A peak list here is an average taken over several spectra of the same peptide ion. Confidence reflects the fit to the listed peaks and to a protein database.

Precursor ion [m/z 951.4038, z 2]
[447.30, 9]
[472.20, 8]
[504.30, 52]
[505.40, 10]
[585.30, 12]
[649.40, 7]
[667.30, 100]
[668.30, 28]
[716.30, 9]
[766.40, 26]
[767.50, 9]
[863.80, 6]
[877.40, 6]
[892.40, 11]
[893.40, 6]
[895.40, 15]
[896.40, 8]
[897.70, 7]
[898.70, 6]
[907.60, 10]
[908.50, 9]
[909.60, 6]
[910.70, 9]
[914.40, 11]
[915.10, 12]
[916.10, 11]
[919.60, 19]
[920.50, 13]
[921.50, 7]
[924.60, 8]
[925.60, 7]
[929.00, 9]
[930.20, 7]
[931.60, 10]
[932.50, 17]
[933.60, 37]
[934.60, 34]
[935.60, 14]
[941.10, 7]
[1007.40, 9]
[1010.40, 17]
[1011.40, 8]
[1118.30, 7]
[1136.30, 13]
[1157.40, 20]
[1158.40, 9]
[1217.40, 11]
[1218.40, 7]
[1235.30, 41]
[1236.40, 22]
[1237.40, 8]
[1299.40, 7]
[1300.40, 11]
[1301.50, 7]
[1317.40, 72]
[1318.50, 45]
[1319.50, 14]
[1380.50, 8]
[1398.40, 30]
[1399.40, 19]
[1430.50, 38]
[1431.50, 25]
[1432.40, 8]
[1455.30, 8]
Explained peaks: y4 447.30; b5 472.20; y5 504.30; y5 M+1 505.40; b6 585.30; y6-H2O 649.40; y6 667.30; y6 M+1 668.30; y7 766.40; y7 M+1 767.50; y8-H2O 877.40; b8 892.40; b8 M+1 893.40; y8 895.40; y8 M+1 896.40; b9 1007.40; y9 1010.40; y9 M+1 1011.40; b10-H2O 1118.30; b10 1136.30; y10 1157.40; y10 M+1 1158.40; b11-H2O 1217.40; b11-H2O M+1 1218.40; b11 1235.30; b11 M+1 1236.40; y11-H2O 1299.40; y11-NH3 1300.40; y11-NH3 M+1 1301.50; y11 1317.40; y11 M+1 1318.50; b12-H2O 1380.50; b12 1398.40; b12 M+1 1399.40; y12 1430.50; y12 M+1 1431.50
Match: AGDEVIC(+57.02)M(+15.99)DEVYGGTNR (prob. 99%)
Modifications: carbamidomethylation on C7 and oxidation on M8; Formula: C76H120N22O31S2; Monoisotopic mass: 1900.7931 Da; Matched intensity: 69%; Cleavages seen: 9 of 16; From protein: Cystathionine gamma-lyase (Cth, P18757); Species: Rattus norvegicus; Order not fixed by the main ion series: A1-V5, G14-R17

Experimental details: Sample from Rattus norvegicus. Fragmentation = CID. Fragment m/z values are accurate only to about 0.5.